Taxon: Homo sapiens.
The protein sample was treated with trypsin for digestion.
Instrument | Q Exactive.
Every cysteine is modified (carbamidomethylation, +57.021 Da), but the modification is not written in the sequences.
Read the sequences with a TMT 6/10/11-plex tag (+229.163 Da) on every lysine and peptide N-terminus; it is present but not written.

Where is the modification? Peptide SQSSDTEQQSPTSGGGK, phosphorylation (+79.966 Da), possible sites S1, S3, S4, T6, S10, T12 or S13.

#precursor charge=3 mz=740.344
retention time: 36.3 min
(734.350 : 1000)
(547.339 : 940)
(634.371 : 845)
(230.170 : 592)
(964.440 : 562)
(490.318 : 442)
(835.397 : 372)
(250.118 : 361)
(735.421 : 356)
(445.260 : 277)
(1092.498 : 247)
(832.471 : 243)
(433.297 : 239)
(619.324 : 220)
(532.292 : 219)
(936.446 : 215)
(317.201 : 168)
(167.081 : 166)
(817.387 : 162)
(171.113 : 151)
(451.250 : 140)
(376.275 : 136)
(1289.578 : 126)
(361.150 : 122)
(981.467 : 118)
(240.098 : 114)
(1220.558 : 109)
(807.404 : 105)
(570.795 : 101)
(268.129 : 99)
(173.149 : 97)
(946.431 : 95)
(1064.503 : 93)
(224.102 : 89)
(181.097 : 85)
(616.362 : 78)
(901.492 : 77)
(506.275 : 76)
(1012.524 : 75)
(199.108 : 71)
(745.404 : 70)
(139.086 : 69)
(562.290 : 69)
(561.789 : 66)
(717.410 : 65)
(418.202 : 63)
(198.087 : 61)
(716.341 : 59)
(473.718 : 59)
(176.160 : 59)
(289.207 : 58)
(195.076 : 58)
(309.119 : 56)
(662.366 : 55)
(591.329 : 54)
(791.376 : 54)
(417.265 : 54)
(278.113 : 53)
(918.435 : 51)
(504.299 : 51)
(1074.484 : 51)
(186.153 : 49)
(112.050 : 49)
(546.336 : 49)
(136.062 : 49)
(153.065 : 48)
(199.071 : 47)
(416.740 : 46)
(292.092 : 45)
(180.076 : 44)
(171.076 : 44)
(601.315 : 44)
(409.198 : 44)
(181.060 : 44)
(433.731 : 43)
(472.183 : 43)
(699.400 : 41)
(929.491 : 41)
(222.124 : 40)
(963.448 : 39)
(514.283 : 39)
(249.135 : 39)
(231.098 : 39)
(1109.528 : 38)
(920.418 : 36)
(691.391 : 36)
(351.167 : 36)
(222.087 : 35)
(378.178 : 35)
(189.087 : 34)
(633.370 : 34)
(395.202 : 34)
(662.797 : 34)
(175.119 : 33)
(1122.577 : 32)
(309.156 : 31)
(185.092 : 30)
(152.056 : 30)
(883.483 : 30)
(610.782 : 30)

The modification is placed on S10, which gives SQSSDTEQQS[+79.9663]PTSGGGK. Ion(s) y7(2+) at 416.740, y6 at 735.421 and y7 at 832.471: match for S10, no match for T12. A fit to y5 at 634.371, y6 at 735.421 and y7 at 832.471 is obtained with S10 and not with S13. The ion evidence from b6 at 835.397, b7 at 964.440 and b8 at 1092.498 matches a modified S10 and not a modification on T6.

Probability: 0.99
Annotation:
171.076,internal TS-H2O
171.113,internal PT-CO
181.097,internal PT-H2O
189.087,internal TS
199.108,internal PT
230.170,cleaved tag
231.098,internal TE
289.207,a1
317.201,b1
376.275,y1
416.740,y7(2+)
417.265,a2
433.297,y2
445.260,b2
451.250,y8-H3PO4(2+)
490.318,y3
504.299,a3
514.283,b3-H2O
532.292,b3
547.339,y4
591.329,a4
601.315,b4-H2O
616.362,y5-H2O
619.324,b4
634.371,y5
716.341,b5-H2O
717.410,y6-H2O
734.350,b5
735.421,y6
807.404,a6
817.387,b6-H2O
832.471,y7
835.397,b6
901.492,y8-H3PO4
936.446,a7
946.431,b7-H2O
964.440,b7
981.467,y8-H2O
1064.503,a8
1074.484,b8-H2O
1092.498,b8
1220.558,b9
1289.578,b10-H3PO4